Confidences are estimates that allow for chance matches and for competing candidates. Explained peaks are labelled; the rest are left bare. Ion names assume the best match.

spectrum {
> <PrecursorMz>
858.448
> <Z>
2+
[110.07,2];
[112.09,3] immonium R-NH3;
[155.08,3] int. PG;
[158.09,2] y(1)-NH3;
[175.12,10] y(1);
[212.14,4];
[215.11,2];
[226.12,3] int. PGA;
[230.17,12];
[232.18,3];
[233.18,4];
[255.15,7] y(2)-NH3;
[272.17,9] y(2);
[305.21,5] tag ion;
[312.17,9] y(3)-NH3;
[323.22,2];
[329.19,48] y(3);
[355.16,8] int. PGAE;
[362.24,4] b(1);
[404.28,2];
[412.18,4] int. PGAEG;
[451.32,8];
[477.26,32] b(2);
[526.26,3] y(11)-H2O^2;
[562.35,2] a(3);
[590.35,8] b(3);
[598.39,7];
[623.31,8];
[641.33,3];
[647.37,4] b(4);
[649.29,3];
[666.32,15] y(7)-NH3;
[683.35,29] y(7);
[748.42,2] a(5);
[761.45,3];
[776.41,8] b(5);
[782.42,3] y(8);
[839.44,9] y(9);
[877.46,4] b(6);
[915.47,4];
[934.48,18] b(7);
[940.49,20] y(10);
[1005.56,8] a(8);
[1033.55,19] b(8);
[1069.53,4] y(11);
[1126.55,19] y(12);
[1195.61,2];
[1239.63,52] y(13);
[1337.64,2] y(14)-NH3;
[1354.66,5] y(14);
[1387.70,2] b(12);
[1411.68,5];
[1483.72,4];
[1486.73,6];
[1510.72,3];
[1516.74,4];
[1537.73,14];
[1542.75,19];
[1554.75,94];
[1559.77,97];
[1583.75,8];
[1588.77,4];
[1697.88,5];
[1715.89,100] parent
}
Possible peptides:
1) [TMTpro]-GDIGETGVPGAEGPR (prob. 0.99)
PTMs: a TMTpro tag on the N-terminus
Backbone bonds with an ion: 11 of 14
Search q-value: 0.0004
Protein match: Adiponectin (ADIPOQ, Q15848)
Protein positions: 78-92
Taxon: Homo sapiens
Measured neutral mass: 1714.881 Da
Order not shown by the fragments: P9-E12

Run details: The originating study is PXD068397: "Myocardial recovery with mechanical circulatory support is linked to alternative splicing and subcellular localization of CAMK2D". Taxon: Homo sapiens. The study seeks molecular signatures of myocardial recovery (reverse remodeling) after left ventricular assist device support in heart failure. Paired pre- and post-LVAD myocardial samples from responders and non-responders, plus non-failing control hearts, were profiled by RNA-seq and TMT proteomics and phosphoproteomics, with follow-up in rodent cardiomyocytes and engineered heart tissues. The proteins had been digested by trypsin. Instrument of acquisition: Q Exactive HF-X. These are deconvoluted peaks, so an ion of higher charge, the precursor included, can appear at its 1+ m/z.